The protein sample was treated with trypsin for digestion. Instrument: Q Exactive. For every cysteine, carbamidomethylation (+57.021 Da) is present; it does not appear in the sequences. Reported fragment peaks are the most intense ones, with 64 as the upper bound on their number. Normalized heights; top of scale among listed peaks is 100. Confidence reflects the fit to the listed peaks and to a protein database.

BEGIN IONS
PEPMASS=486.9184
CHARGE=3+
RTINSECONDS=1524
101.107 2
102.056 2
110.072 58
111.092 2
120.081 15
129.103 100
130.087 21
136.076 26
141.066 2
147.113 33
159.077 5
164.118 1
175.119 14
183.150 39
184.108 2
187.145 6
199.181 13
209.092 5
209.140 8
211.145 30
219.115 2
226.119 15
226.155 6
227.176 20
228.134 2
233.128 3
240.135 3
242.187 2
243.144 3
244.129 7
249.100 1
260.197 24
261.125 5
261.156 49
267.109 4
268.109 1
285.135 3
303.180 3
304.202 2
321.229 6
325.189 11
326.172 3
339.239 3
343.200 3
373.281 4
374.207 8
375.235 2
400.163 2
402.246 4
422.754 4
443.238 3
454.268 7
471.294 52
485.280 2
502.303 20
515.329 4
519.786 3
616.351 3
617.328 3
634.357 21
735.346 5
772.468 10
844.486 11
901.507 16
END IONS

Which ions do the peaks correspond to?
immonium K 101.107; immonium E 102.056; immonium H 110.072; immonium F 120.081; b2-H2O 141.066; b2 159.077; y1 175.119; y2 303.180; y3 402.246; y4 515.329; y8 2+ 519.786; y6 772.468; y7 901.507

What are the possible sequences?
SADFHEKEIVQR (confidence 99%)
Further peaks fit a co-eluting peptide: KPIYPLNK [z=2] - y1 147.113; b2 226.155; y2 261.156; b3 339.239; y4 471.294; b4 502.303; y5 634.357